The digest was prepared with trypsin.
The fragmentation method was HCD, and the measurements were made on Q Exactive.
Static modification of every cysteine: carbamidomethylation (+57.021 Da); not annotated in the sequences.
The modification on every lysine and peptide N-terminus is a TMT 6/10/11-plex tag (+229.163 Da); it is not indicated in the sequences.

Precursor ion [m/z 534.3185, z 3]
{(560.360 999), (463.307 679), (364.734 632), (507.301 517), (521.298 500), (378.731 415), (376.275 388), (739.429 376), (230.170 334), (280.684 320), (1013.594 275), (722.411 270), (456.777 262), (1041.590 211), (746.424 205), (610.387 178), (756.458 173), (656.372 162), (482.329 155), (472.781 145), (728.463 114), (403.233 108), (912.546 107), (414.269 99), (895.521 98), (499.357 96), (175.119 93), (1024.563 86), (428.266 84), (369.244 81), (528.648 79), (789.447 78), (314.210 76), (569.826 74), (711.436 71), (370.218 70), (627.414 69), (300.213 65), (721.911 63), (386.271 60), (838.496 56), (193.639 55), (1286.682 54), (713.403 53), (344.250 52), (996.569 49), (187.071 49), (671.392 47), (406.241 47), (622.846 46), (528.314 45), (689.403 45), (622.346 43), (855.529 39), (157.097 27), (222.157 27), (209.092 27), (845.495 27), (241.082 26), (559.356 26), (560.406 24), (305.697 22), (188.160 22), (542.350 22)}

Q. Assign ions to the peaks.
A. 376.275 -> y1; 463.307 -> y2; 560.360 -> y3; 280.684 -> y3 2+; 689.403 -> y4; 746.424 -> y5; 845.495 -> y6; 386.271 -> b1; 193.639 -> b1 2+; 499.357 -> b2; 627.414 -> b3; 314.210 -> b3 2+; 756.458 -> b4; 378.731 -> b4 2+; 855.529 -> b5; 428.266 -> b5 2+; 912.546 -> b6; 456.777 -> b6 2+; 1041.590 -> b7; 521.298 -> b7 2+; 569.826 -> b8 2+; 542.350 -> y3-H2O; 671.392 -> y4-H2O; 482.329 -> b2-NH3; 610.387 -> b3-NH3; 305.697 -> b3-NH3 2+; 739.429 -> b4-NH3; 370.218 -> b4-NH3 2+; 838.496 -> b5-NH3; 895.521 -> b6-NH3; 1024.563 -> b7-NH3; 728.463 -> a4; 1013.594 -> a7; 528.314 -> precursor-H2O 3+; 528.648 -> precursor-NH3 3+; 157.097 -> internal-VG; 187.071 -> internal-GE; 230.170 -> whole tag

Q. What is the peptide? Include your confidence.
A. {"RIQEVGEPSK": "secure, 99%"}

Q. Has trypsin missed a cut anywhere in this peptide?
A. Yes, 1: after R1.